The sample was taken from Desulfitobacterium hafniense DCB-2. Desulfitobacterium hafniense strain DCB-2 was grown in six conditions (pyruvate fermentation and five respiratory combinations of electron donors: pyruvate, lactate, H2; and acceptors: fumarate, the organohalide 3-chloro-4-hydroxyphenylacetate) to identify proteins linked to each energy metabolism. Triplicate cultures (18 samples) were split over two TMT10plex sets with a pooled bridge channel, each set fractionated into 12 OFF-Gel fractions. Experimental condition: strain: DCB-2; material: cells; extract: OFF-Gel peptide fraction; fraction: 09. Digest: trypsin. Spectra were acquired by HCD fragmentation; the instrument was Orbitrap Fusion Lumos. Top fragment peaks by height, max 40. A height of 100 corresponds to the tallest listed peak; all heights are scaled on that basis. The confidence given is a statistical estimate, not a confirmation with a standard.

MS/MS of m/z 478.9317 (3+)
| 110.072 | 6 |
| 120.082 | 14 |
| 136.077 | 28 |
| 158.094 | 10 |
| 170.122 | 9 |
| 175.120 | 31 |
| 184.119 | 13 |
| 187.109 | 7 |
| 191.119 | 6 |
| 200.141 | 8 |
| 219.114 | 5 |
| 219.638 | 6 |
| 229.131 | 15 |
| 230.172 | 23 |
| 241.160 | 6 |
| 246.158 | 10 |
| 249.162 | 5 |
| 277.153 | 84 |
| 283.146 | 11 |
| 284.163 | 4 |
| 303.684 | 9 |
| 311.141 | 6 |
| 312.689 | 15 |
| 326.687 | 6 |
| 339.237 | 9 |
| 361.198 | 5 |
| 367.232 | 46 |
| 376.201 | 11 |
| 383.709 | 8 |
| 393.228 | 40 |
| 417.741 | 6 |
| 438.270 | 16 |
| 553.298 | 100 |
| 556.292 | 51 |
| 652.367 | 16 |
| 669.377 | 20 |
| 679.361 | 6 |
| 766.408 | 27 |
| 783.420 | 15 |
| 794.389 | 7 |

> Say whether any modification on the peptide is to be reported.
Modified: yes (a TMT 6/10/11-plex tag on the N-terminus).

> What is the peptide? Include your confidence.
[TMT6plex]-HADVNLYFAR (0.99)

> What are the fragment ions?
y1 at 175.12, y2 at 246.16, y3 at 393.23, y4 at 556.29, y5 at 669.38, y6 at 783.42, b1 at 367.23, b1 2+ at 184.12, b2 at 438.27, b2 2+ at 219.64, b3 at 553.30, b3 2+ at 277.15, b4 at 652.37, b4 2+ at 326.69, b5 at 766.41, b5 2+ at 383.71, y1-NH3 at 158.09, y2-NH3 at 229.13, y3-NH3 at 376.20, a1 at 339.24, int(FA-CO) at 191.12, int(FA) at 219.11, int(YF-CO) at 283.15, int(YF) at 311.14, imm H at 110.07, imm F at 120.08, imm Y at 136.08, intact tag at 230.17

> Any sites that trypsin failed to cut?
No.

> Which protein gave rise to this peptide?
Uncharacterized protein (Dhaf_4181, B8FTU7), residues 25 to 34.

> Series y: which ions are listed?
y1, y2, y3, y4, y5 and y6.